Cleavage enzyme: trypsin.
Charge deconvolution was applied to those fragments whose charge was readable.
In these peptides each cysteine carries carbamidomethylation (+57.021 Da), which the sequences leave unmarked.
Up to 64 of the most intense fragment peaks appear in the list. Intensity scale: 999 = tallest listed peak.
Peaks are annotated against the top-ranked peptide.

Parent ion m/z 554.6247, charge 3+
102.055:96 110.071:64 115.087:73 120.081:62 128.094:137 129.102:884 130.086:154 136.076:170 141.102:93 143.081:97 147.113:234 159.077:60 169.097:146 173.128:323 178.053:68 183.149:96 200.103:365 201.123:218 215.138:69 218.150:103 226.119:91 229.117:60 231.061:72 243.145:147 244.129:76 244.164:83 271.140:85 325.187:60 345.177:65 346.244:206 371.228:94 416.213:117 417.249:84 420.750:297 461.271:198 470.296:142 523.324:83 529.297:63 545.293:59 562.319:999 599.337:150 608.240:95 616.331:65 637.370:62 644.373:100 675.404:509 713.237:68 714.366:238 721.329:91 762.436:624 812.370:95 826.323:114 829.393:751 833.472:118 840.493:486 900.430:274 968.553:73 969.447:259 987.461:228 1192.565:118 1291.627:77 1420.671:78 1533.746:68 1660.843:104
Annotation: 147.113 -> y1+ +K, 218.150 -> y2+ +A, 346.244 -> y3+ +K, 461.271 -> y4+ +D, 562.319 -> y5+ +T, 675.404 -> y6+ +L, 762.436 -> y7+ +S, 833.472 -> y8+ +A, 1192.565 -> y11+ +EDD, 1291.627 -> y12+ +V, 1420.671 -> y13+ +E, 371.228 -> b3+ +KLE, 470.296 -> b4+ +V, 599.337 -> b5+ +E, 714.366 -> b6+ +D, 829.393 -> b7+ +D, 900.430 -> b8+ +A, 987.461 -> b9+ +S, 129.102 -> y1-H2O+, 130.086 -> y1-NH3+, 201.123 -> y2-NH3+, 545.293 -> y5-NH3+, 812.370 -> b7-NH3+, 969.447 -> b9-H2O+, 159.077 -> int AS, 215.138 -> int LT, 229.117 -> int EV, 231.061 -> int DD, 244.129 -> int DK, 345.177 -> int TDK, 416.213 -> int TDKA, 102.055 -> Imm-E
Sequence: KLEVEDDASLTDKAK
Assignment confidence: secure
Modifications: none
Elemental formula: C70H120N18O28
Calculated mass: 1660.8519 Da
Share of listed intensity explained: 65%
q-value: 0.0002
Precursor neutral mass: 1660.852 Da